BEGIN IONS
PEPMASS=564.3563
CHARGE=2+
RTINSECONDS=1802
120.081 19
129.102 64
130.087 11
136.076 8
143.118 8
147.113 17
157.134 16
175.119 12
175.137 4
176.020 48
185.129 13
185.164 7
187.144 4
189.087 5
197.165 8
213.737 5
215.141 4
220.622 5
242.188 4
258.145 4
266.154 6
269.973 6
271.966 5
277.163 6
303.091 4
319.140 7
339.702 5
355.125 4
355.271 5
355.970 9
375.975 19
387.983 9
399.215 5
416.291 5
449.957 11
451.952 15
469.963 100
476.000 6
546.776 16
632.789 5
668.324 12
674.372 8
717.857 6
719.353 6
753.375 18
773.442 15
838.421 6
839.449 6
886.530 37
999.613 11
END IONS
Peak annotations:
- 129.102: y1-H2O
- 130.087: y1-NH3
- 147.113: y1
- 242.188: b2
- 355.271: b3
- 416.291: y4
- 674.372: y6
- 773.442: y7
- 886.530: y8
- 999.613: y9
Best match: KIIVEQ[+0.9840]LGVK - 95%
Formula: C52H94N12O15
Calculated mass: 1126.6962 Da
Error: +1.7 ppm
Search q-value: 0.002
Measured neutral mass: 1126.698 Da
Order not shown by the fragments: E5-Q6, L7-V9

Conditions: Digestion of the proteins employed trypsin. Instrument and fragmentation method: LTQ Orbitrap Elite, HCD.